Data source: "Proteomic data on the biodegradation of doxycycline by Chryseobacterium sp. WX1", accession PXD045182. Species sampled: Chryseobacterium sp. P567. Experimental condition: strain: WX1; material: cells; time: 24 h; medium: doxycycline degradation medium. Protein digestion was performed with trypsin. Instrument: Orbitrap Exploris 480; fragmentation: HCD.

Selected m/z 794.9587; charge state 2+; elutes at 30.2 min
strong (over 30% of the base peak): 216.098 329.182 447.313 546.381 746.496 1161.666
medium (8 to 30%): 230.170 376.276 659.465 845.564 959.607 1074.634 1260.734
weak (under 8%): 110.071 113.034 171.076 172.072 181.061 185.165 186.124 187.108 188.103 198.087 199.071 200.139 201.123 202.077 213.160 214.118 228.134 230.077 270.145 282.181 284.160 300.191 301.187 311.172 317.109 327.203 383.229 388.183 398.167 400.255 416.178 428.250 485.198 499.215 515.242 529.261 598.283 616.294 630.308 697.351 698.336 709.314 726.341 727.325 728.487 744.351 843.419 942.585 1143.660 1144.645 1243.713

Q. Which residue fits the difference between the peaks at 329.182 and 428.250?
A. The match is valine (V): gap 99.068, residue mass 99.068.

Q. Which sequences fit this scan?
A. TNIVSDNVSLVAK(tmt)
Estimated confidence: 99%

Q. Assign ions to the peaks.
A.
internal IV-CO: 185.165
internal NV-CO: 186.124
internal VS: 187.108
a2: 188.103
b2-H2O: 198.087
b2-NH3: 199.071
internal NI-CO: 200.139
internal SL: 201.123
internal IV: 213.160
internal NV: 214.118
b2: 216.098
internal NI: 228.134
internal DN: 230.077
whole tag: 230.170
internal IVS-H2O: 282.181
internal IVS: 300.191
a3: 301.187
b3-H2O: 311.172
internal SDN: 317.109
internal NIV: 327.203
b3: 329.182
y1: 376.276
a4: 400.255
internal VSDN: 416.178
b4: 428.250
y2: 447.313
y3: 546.381
b6: 630.308
y4: 659.465
b7-H2O: 726.341
b7-NH3: 727.325
y5-H2O: 728.487
b7: 744.351
y5: 746.496
b8: 843.419
y6: 845.564
y7-NH3: 942.585
y7: 959.607
y8: 1074.634
y9-H2O: 1143.660
y9-NH3: 1144.645
y9: 1161.666
y10-NH3: 1243.713
y10: 1260.734